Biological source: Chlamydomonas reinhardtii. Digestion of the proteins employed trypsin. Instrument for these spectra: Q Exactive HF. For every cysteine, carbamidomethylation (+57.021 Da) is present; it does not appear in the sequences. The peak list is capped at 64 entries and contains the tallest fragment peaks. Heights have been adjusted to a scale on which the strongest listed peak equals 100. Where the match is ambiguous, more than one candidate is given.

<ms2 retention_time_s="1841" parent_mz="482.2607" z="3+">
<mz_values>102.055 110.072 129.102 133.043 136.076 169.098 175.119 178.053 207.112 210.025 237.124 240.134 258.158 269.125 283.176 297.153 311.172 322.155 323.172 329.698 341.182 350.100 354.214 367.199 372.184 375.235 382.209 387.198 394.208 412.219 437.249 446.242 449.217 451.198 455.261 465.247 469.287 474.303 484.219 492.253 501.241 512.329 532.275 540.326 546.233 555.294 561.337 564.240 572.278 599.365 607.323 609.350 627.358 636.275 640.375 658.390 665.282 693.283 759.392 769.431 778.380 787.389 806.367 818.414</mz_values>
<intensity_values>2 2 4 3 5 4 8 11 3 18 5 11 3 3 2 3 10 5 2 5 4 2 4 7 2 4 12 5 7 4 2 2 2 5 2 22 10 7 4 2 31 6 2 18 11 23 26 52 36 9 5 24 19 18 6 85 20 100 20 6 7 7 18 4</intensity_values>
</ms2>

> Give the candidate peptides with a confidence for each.
LRGAAASCPSVTVR
ID confidence: 99%
Alternative assignments: none found

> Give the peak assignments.
- 133.043: Imm-C(cam)
- 175.119: y1
- 329.698: y6(2+)
- 375.235: y3
- 469.287: b5
- 474.303: y4
- 512.329: a6
- 540.326: b6
- 561.337: y5
- 599.365: a7
- 609.350: b7-H2O
- 627.358: b7
- 640.375: y6-H2O
- 658.390: y6
- 759.392: a8
- 787.389: b8
- 818.414: y7

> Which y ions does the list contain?
y1, y3, y4, y5, y6 and y7.